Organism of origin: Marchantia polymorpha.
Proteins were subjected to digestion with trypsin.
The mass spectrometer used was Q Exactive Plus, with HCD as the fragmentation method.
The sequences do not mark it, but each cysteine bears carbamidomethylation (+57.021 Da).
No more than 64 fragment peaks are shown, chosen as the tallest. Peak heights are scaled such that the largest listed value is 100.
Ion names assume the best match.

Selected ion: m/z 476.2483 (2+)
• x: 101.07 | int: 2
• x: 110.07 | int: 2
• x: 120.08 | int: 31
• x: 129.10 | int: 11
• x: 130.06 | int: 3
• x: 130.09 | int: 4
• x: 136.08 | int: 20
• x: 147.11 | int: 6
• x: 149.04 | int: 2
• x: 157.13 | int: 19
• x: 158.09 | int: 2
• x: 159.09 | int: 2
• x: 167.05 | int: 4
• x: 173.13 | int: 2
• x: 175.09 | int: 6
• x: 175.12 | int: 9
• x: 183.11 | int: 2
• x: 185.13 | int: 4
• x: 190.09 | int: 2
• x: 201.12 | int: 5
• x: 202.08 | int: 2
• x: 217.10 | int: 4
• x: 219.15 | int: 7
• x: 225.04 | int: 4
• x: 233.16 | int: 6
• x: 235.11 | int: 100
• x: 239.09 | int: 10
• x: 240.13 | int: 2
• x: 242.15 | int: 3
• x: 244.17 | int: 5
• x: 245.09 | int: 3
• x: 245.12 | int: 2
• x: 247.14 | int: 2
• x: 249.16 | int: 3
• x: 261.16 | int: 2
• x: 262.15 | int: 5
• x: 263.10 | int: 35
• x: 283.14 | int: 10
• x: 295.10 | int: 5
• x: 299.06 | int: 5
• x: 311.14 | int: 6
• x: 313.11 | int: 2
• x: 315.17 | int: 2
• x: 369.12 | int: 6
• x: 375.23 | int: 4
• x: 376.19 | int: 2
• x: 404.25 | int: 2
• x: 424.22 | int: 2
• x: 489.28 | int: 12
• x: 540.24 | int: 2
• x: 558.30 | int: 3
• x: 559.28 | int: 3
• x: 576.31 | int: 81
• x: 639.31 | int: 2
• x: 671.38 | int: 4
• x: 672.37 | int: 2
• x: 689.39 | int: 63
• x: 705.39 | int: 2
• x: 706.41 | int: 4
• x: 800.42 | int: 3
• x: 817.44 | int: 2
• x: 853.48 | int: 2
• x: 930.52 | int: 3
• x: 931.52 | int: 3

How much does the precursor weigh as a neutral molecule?
Neutral mass: 950.482 Da; formula: (m/z − 1.00728) × 2.

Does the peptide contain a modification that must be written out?
No reportable modification.

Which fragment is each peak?
m/z 175.12: y1 +R
m/z 262.15: y2 +S
m/z 375.23: y3 +L
m/z 489.28: y4 +N
m/z 576.31: y5 +S
m/z 689.39: y6 +L
m/z 263.10: b2 +DF
m/z 376.19: b3 +L
m/z 158.09: y1-NH3
m/z 245.12: y2-NH3
m/z 558.30: y5-H2O
m/z 559.28: y5-NH3
m/z 671.38: y6-H2O
m/z 672.37: y6-NH3
m/z 245.09: b2-H2O
m/z 235.11: a2
m/z 173.13: int(LS-CO)
m/z 183.11: int(LS-H2O)
m/z 201.12: int(LS)
m/z 202.08: int(SN)
m/z 233.16: int(FL-CO)
m/z 261.16: int(FL)
m/z 315.17: int(LSN)
m/z 120.08: imm F

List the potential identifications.
DFLSNLSR [0.99]

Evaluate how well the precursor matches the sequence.
Expected m/z 476.2483; deviation -0.1 ppm.

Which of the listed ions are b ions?
b2 and b3.

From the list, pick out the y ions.
y1, y2, y3, y4, y5 and y6.

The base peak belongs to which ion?
m/z 235.11 is labelled a2, which refers to the first 2 residues (DF), charge 1+, minus CO.